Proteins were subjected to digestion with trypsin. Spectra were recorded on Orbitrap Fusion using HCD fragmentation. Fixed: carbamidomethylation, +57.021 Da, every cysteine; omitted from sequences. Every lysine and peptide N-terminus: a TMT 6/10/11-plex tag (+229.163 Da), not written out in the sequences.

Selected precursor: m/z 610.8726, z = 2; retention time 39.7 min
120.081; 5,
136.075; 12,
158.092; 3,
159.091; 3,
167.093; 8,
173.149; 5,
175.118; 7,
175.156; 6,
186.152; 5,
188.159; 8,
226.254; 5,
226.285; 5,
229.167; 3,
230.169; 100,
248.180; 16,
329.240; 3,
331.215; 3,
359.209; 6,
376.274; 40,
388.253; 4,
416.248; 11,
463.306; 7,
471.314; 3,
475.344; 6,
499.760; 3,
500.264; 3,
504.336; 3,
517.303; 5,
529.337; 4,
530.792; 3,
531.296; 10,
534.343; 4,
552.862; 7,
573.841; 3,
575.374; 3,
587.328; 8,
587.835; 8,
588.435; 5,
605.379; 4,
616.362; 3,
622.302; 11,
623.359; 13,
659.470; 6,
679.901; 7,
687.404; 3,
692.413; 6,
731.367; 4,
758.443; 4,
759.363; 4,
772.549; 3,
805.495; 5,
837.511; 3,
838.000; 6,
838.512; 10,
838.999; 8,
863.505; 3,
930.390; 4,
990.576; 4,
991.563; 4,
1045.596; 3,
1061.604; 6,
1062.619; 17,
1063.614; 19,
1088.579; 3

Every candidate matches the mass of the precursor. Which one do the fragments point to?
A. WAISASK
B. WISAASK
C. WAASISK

It's B: WISAASK.

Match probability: 0.99
What each peak is:
| m/z | ion |
|---|---|
| 230.169 | tag ion |
| 376.274 | y1+ |
| 416.248 | b1+ |
| 463.306 | y2+ |
| 692.413 | y5+ |
| 805.495 | y6+ |
| 529.337 | b2+ |
| 758.443 | b5+ |
| 388.253 | a1+ |
| 605.379 | y4+ |
| 534.343 | y3+ |
| 616.362 | b3+ |
| 687.404 | b4+ |
| 159.091 | imm. W |